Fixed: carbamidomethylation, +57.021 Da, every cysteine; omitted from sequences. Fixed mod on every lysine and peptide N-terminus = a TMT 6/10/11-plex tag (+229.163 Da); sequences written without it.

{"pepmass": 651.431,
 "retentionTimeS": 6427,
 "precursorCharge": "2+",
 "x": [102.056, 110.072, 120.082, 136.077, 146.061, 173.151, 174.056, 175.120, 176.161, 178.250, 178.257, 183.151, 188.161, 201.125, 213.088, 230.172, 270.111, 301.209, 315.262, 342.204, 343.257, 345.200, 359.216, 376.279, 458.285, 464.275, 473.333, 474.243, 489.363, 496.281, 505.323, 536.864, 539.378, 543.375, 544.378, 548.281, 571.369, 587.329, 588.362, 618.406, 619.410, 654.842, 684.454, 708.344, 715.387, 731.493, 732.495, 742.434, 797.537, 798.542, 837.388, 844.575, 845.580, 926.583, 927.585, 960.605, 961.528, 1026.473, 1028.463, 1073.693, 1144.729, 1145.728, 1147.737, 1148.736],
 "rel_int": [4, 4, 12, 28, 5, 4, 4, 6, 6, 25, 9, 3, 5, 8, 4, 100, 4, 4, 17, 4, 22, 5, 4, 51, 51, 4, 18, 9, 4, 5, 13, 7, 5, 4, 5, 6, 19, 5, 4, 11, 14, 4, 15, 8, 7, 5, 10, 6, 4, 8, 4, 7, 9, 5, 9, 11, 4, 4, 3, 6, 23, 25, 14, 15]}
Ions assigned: 376.279 is y1 +K; 505.323 is y2 +E; 618.406 is y3 +L; 731.493 is y4 +I; 844.575 is y5 +I; 343.257 is b1 +L; 458.285 is b2 +D; 571.369 is b3 +I; 684.454 is b4 +I; 797.537 is b5 +L; 926.583 is b6 +E; 315.262 is a1; 543.375 is a3; 342.204 is internal DII; 102.056 is imm. E; 230.172 is tag ion
Match: LDIILEK (firm)
Theoretical neutral mass: 1300.8372 Da
Matched intensity: 46%
Bond coverage: 6 of 6
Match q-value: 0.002
Species: Desulfitobacterium hafniense
Neutral mass: 1300.847 Da
Residues whose order the peaks leave open: none

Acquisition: The analysed material came from Desulfitobacterium hafniense DCB-2. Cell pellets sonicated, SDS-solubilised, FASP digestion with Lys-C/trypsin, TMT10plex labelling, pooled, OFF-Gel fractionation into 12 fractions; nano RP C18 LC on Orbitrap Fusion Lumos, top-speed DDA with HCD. Digestion protease: trypsin. The instrument in this experiment was Orbitrap Fusion Lumos; ions were fragmented by HCD.